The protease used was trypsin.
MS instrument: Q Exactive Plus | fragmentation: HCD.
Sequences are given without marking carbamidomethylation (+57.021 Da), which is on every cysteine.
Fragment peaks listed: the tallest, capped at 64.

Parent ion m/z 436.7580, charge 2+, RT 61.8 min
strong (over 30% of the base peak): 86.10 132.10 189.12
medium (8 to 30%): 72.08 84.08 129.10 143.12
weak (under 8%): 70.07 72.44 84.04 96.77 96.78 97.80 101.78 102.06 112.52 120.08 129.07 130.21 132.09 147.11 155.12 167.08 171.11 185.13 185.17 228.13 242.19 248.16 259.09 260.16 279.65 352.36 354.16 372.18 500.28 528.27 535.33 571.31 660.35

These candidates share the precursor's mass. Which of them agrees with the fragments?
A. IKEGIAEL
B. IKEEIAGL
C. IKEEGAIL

(B)
Matched ions (b and y): 2 for A, 5 for B and 3 for C.

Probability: 98%
Interpreted peaks: 84.04 (immonium E-H2O); 84.08 (immonium K-NH3); 86.10 (immonium L/I); 102.06 (immonium E); 129.07 (internal AG); 132.10 (y1); 171.11 (y2-H2O); 185.13 (internal IA); 189.12 (y2); 242.19 (b2); 259.09 (internal EE); 260.16 (y3); 354.16 (internal EEI-H2O); 372.18 (internal EEI); 500.28 (b4)